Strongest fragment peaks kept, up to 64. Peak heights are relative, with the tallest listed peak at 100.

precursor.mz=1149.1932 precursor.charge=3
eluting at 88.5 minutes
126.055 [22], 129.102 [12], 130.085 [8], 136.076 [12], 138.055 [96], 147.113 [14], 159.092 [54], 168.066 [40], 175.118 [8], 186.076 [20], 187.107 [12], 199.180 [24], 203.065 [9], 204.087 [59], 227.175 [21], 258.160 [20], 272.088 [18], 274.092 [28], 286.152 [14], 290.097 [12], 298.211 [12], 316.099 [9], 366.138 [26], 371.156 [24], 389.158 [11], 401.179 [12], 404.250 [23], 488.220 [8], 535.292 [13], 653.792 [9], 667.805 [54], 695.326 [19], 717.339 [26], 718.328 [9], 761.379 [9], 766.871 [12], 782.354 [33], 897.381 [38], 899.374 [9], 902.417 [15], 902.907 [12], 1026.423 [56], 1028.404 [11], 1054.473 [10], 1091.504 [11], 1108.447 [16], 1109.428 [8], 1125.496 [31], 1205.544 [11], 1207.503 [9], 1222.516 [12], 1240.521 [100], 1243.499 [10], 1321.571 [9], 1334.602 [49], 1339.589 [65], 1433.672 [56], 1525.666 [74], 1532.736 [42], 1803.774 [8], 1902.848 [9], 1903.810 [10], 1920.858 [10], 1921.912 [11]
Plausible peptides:
1) ILAYYHTNDNEVVSDSVWVDVEDSC[Carbamidomethyl]MGSLK, probability 99%
Theoretical neutral mass: 3444.5490 Da | Precursor mass error: +2.5 ppm | Share of listed intensity explained: 63% | Bond coverage: 16 of 29 | Species: Dicentrarchus labrax | Precursor neutral mass: 3444.558 Da
Peak labels: 129.102 y1-H2O, 130.085 y1-NH3, 136.076 imm. Y, 147.113 y1, 159.092 imm. W, 187.107 internal-VS, 199.180 a2, 203.065 internal-SD, 227.175 b2, 272.088 internal-SDS-H2O, 290.097 internal-SDS, 298.211 b3, 401.179 internal-WVD, 404.250 y4, 535.292 y5, 667.805 b11++, 695.326 y6, 717.339 b12++, 766.871 b13++, 782.354 y7, 897.381 y8, 902.417 b16-H2O++, 902.907 b16-NH3++, 1026.423 y9, 1125.496 y10, 1222.516 y11-H2O, 1240.521 y11, 1321.571 y12-H2O, 1334.602 b11, 1339.589 y12, 1433.672 b12, 1525.666 y13, 1532.736 b13

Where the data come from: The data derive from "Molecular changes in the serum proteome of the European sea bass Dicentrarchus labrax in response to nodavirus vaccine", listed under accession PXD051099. Sample source (organism): Dicentrarchus labrax. Experimental condition: material: blood serum. The digesting enzyme was trypsin. Tandem mass spectra were obtained on Orbitrap Exploris 480.